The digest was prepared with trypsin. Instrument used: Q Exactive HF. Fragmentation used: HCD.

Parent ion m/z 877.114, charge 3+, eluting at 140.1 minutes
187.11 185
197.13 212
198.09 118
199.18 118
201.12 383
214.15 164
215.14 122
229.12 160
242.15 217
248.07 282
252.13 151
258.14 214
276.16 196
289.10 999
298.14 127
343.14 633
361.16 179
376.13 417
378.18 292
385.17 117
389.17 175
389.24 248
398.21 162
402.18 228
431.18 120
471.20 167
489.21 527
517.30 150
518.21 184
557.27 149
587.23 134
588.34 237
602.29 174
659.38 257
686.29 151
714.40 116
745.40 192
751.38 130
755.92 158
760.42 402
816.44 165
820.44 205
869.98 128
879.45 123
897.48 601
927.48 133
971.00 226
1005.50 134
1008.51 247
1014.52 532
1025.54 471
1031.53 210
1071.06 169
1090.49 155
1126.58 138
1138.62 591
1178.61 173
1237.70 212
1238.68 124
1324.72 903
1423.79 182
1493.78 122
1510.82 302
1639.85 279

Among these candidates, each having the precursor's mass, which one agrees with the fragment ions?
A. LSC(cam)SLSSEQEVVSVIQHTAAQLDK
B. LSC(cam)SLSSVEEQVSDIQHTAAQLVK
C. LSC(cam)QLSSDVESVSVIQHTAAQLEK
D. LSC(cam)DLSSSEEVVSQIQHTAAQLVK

C, sequence LSC(cam)QLSSDVESVSVIQHTAAQLEK.

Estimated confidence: 99%
Peak assignments: y(2) = 276.16, y(3) = 389.24, y(4) = 517.30, y(5) = 588.34, y(6) = 659.38, y(7) = 760.42, y(8) = 897.48, y(9) = 1025.54, y(10) = 1138.62, y(11) = 1237.70, y(12) = 1324.72, y(13) = 1423.79, y(14) = 1510.82, y(14)²⁺ = 755.92, y(15) = 1639.85, y(15)²⁺ = 820.44, y(16)²⁺ = 869.98, y(17)²⁺ = 927.48, y(18)²⁺ = 971.00, y(19)²⁺ = 1014.52, y(20)²⁺ = 1071.06, b(2) = 201.12, b(3) = 361.16, b(4) = 489.21, b(5) = 602.29, y(2)-H2O = 258.14, y(9)-NH3 = 1008.51, y(14)-NH3 = 1493.78, y(19)-H2O²⁺ = 1005.50, y(21)-NH3²⁺ = 1126.58, b(3)-H2O = 343.14, b(4)-H2O = 471.20, internal-SV = 187.11, internal-QL-CO = 214.15, internal-VE = 229.12, internal-QL = 242.15, internal-SC(cam) = 248.07, internal-C(cam)Q = 289.10, internal-SC(cam)Q = 376.13, internal-C(cam)QL = 402.18, internal-SDVE = 431.18